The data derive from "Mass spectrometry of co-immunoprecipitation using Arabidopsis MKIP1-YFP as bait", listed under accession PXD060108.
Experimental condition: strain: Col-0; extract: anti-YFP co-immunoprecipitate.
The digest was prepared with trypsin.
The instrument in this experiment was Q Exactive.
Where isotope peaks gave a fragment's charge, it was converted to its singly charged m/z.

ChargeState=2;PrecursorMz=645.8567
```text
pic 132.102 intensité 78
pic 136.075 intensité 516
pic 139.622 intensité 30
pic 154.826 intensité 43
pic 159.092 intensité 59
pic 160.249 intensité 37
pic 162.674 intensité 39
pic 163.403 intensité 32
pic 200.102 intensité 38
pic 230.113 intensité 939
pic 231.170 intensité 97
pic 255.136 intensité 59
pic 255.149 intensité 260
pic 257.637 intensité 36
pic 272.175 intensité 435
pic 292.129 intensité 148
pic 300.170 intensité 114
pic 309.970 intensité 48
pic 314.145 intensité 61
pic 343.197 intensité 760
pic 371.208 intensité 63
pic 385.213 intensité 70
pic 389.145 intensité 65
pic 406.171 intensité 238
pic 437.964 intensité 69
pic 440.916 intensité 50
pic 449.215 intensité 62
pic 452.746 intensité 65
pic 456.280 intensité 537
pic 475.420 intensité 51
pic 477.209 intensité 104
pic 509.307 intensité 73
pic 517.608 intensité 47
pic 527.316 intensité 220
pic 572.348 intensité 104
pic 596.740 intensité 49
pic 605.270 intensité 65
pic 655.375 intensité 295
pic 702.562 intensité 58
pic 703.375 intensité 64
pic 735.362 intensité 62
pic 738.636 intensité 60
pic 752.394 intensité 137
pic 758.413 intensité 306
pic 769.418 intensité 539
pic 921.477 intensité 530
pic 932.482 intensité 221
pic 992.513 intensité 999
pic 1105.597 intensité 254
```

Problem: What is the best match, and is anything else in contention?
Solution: TQLIAQNYQVI
Reliability: near certain

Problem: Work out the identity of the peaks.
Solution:
132.102 y1
231.170 y2
230.113 b2
343.197 b3
456.280 b4
527.316 b5
655.375 b6
769.418 b7
932.482 b8
509.307 b5-H2O
752.394 b7-NH3
200.102 internal-AQ
292.129 internal-YQ
314.145 internal-AQN
406.171 internal-QNY
477.209 internal-AQNY
136.075 Imm-Y

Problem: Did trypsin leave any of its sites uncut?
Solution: It has none.

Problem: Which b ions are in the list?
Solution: b2, b3, b4, b5, b6, b7 and b8.

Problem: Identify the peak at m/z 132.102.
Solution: At m/z 132.102: y1, corresponding to the last residue (I), charge 1+.